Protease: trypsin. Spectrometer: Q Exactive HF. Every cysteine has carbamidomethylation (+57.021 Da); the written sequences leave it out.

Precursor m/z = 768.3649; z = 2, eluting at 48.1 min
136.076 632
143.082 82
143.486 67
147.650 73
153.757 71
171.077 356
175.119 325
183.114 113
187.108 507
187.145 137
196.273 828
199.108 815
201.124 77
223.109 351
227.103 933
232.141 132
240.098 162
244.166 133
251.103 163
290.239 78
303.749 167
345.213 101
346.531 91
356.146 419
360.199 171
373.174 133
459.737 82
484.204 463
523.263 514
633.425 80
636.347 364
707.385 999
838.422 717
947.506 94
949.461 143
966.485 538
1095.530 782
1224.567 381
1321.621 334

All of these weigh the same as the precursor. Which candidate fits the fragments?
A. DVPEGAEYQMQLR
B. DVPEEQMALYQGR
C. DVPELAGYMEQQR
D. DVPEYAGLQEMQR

Candidate B: DVPEEQMALYQGR.

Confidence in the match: confident, 99%
Ion assignments:
136.076 → Imm-Y
175.119 → y1
187.108 → a2
199.108 → PE-28 internal
227.103 → PE internal
232.141 → y2
356.146 → PEE internal
360.199 → y3
484.204 → PEEQ internal
523.263 → y4
636.347 → y5
707.385 → y6
838.422 → y7
949.461 → y8-17
966.485 → y8
1095.530 → y9
1224.567 → y10
1321.621 → y11